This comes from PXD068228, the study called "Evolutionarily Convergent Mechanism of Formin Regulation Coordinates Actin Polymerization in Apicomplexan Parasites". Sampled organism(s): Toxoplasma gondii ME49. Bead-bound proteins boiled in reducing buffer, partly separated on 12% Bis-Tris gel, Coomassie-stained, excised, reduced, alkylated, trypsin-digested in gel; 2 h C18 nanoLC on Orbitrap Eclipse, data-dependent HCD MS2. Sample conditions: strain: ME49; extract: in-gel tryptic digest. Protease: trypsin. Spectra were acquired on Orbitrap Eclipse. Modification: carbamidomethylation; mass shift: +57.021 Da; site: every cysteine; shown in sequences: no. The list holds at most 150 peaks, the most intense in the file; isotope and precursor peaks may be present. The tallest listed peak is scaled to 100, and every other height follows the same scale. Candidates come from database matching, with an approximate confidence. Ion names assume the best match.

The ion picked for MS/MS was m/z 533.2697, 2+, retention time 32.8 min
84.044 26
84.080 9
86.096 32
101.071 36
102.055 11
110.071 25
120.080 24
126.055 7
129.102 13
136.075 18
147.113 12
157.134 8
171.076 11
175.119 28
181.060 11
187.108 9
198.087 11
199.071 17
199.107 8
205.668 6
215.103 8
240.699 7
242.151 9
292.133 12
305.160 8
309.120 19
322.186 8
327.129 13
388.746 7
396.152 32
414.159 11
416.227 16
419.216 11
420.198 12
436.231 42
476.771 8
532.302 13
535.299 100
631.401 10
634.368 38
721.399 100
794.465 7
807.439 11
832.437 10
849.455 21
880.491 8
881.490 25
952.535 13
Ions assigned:
721.399,y6
535.299,y4
436.231,y3
634.368,y5
101.071,immonium Q
175.119,y1
84.044,immonium E-H2O
120.080,immonium F
849.455,y7
199.071,b2-H2O
416.227,y7-H2O++
327.129,b3-H2O
102.055,a1
414.159,b4-H2O
832.437,y7-NH3
187.108,internal SV
322.186,y2
305.160,y2-NH3
Proposed peptides:
- ESQSVVNFR (99%)
PTMs: none
Molecular formula: C45H72N14O16
Calculated mass: 1064.5251 Da
Precursor error: -0.2 ppm
Backbone bonds with an ion: 7 of 8
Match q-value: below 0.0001
From protein: RNA recognition motif-containing protein (TGME49_294710, A0A125YVJ3)
Position in protein: 348-356
Taxon: Toxoplasma gondii
Neutral mass: 1064.525 Da
Order not fixed by the main ion series: E1-S2